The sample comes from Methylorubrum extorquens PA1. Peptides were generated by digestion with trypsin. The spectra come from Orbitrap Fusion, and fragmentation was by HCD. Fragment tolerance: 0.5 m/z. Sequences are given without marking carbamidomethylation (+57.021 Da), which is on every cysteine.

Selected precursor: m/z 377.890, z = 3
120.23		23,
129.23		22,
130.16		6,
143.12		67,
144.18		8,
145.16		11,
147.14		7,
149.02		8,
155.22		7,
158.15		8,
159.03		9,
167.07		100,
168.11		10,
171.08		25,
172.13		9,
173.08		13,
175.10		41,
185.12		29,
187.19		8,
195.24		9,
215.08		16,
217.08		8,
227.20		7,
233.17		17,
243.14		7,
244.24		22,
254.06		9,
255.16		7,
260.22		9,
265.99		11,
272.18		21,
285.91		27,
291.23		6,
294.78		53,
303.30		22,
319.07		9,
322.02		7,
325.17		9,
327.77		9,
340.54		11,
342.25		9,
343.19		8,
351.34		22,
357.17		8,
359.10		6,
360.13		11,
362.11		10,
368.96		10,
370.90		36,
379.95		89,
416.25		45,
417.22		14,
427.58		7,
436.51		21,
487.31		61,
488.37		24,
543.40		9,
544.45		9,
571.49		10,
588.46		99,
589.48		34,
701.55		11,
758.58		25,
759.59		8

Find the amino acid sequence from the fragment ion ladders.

The precursor m/z of 377.890 at charge 3+ translates to a neutral mass of 1130.648 Da.

y ions, from the C-terminus, starting at water plus a proton (19.018):
y1 175.10: +156.08 = R
y2 303.30: +128.20 = K/Q
y3 416.25: +112.95 = L/I
y4 487.31: +71.06 = A
y5 588.46: +101.15 = T
y6 701.55: +113.09 = L/I
y7 758.58: +57.03 = G
Remainder from the last y ion to MH+: 373.08 = a gap, not read here

Putting the steps together: <gap 373.08>GLTAL(K/Q)R. This is not a full sequence. L = Leu or Ile.

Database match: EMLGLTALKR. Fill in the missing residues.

EML accounts for the 373.08 gap (calc. 373.167).
Whole peptide: calculated 1130.648 Da, measured 1130.648.

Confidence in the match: confident, 99%
Interpreted peaks: 175.10: y1 | 303.30: y2 | 416.25: y3 | 487.31: y4 | 588.46: y5 | 294.78: y5^2 | 701.55: y6 | 351.34: y6^2 | 758.58: y7 | 379.95: y7^2 | 436.51: y8^2 | 544.45: b5 | 158.15: y1-17 | 243.14: b2-18 | 233.17: a2 | 417.22: y3 iso1 | 488.37: y4 iso1 | 589.48: y5 iso1 | 759.59: y7 iso1